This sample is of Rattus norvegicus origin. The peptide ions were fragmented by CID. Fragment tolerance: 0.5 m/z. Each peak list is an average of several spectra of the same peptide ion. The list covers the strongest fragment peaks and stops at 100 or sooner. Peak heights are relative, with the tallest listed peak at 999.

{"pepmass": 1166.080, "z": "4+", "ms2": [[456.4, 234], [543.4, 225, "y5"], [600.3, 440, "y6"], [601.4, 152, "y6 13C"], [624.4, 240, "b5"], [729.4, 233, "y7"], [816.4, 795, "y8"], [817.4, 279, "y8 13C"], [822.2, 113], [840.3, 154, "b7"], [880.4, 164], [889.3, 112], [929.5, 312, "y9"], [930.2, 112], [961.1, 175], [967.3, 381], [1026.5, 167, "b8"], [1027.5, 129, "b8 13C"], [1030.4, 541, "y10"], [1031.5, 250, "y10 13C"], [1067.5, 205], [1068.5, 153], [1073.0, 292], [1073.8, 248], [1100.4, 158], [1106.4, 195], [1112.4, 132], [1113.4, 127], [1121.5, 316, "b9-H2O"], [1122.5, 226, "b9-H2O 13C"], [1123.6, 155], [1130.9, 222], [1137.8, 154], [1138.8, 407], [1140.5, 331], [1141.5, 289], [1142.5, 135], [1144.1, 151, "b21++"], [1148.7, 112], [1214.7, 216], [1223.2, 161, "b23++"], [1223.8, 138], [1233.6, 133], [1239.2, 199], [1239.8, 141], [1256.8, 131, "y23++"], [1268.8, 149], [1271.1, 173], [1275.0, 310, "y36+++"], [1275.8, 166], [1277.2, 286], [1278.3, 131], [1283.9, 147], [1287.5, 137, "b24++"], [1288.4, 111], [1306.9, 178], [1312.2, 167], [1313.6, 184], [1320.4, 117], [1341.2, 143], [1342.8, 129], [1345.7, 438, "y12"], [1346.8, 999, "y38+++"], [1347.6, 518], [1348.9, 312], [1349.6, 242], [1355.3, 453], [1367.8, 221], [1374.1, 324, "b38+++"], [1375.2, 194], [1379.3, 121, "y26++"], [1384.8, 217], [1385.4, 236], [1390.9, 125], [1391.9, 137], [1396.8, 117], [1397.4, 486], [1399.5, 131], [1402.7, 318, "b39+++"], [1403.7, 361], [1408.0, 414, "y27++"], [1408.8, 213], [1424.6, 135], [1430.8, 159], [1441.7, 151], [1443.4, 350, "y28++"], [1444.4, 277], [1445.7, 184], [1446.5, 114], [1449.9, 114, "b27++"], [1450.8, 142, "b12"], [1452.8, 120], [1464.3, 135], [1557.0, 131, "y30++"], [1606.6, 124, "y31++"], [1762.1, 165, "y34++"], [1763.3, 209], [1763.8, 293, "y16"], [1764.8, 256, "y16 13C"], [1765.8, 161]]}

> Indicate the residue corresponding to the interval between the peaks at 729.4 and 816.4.
With a residue mass of 87.0, serine (S) matches the gap of 87.0.

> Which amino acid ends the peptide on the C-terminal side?
R (arginine).

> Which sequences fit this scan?
ELMHITDWLPTLVNLAGGSTHGTKPLDGFDVWETISEGSPSPR
Probability: 99%

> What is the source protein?
Arylsulfatase B (Arsb, P50430), residues 341 to 383.